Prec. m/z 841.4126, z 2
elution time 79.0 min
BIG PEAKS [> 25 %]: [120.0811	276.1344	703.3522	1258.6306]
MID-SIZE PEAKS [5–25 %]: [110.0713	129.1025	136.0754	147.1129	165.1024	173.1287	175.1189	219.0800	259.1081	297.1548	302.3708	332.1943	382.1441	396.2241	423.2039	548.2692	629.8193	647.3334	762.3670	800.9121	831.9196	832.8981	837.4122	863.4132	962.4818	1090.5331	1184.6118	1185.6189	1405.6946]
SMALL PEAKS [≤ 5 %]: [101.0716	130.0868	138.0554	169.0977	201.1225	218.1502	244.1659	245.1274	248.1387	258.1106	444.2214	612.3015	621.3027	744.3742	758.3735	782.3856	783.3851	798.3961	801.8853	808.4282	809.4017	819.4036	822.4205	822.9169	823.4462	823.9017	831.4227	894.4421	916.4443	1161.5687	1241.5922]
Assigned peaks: y1 +K = 147.1129; y2 +A = 218.1502; y3 +N = 332.1943; y5 +SE = 548.2692; y6 +V = 647.3334; y7 +D = 762.3670; y8 +T = 863.4132; y9 +V = 962.4818; y10 +Q = 1090.5331; y11 +A = 1161.5687; y12 +P = 1258.6306; y12(2+) = 629.8193; y13 +F = 1405.6946; y13(2+) = 703.3522; b2 +FQ = 276.1344; b3 +F = 423.2039; y1-18 = 129.1025; y1-17 = 130.0868; y2-17 = 201.1225; y12-17 = 1241.5922; y12-17(2+) = 621.3027; y14-18(2+) = 758.3735; b2-17 = 259.1081; a2 = 248.1387; int PA = 169.0977; int FP = 245.1274; int PAQ = 297.1548; int PAQV = 396.2241; int QFPA = 444.2214; int PAQVTD = 612.3015; immonium Q = 101.0716; immonium F = 120.0811
Interpretation: FQFPAQVTDVSENAK as its M+1 isotope
ID confidence: 90%
Mods: none; Chemical formula: C75H113N19O25; Monoisotopic mass: 1679.8155 Da; Explained intensity: 71%; Protein match: Serine/threonine-protein kinase MRCK alpha (CDC42BPA, Q5VT25); Position in protein: 301-315; Organism: Homo sapiens; Order taken from the database: F1-Q2, S11-E12

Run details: Biological source: Homo sapiens. Protease for the digest: trypsin. Fragmentation technique: HCD.